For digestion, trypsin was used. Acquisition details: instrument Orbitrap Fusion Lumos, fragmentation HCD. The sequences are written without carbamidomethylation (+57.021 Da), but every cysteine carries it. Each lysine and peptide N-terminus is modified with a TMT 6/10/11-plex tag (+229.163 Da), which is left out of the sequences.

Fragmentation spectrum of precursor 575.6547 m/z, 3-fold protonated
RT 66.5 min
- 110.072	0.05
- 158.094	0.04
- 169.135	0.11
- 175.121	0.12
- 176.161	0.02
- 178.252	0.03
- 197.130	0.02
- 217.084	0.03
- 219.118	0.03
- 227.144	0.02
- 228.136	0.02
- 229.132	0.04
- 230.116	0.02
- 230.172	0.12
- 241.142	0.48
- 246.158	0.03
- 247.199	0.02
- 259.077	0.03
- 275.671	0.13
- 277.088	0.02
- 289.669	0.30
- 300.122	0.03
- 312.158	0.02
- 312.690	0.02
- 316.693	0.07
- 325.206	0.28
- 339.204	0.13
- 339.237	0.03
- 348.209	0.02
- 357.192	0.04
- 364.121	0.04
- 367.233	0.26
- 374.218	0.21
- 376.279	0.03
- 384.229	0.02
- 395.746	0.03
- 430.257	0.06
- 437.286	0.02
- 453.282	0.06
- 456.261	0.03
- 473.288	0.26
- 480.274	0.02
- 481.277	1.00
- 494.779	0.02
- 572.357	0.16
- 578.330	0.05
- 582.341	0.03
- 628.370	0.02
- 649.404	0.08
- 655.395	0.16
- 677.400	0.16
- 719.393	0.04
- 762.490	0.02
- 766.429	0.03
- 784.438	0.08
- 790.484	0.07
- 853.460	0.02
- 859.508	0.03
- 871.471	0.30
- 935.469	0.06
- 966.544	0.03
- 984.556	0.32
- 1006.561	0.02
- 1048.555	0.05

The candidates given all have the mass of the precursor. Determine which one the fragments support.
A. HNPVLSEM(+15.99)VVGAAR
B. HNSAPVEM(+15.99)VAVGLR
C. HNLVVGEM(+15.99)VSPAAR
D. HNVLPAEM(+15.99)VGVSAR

A, sequence HNPVLSEM(+15.99)VVGAAR. Ion matches (b and y): 18 for A, 4 for B, 5 for C and 8 for D.

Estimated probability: 99%
Assigned peaks:
b2	481.28
b2++	241.14
y10-CH4SO	984.56
b3++	289.67
y9-CH4SO	871.47
b1	367.23
y5	473.29
y4	374.22
y7-CH4SO	655.40
b4	677.40
y6	572.36
b4++	339.20
whole tag	230.17
y1	175.12
internal PV-CO	169.14
y8-CH4SO	784.44
a4	649.40
b5	790.48
y9	935.47
b6-H2O++	430.26
a2	453.28
b3	578.33
y10	1048.56
H immonium	110.07
y2-NH3	229.13
y7	719.39
y4-NH3	357.19
internal SEM(+15.99)	364.12
y1-NH3	158.09
a1	339.24
y5-NH3	456.26
b5++	395.75
y2	246.16
internal SE	217.08
b6-H2O	859.51
internal EM(+15.99)-H2O	259.08
b7-H2O++	494.78
internal PV	197.13
internal EM(+15.99)	277.09
b7	1006.56
internal VGA	228.14
a5	762.49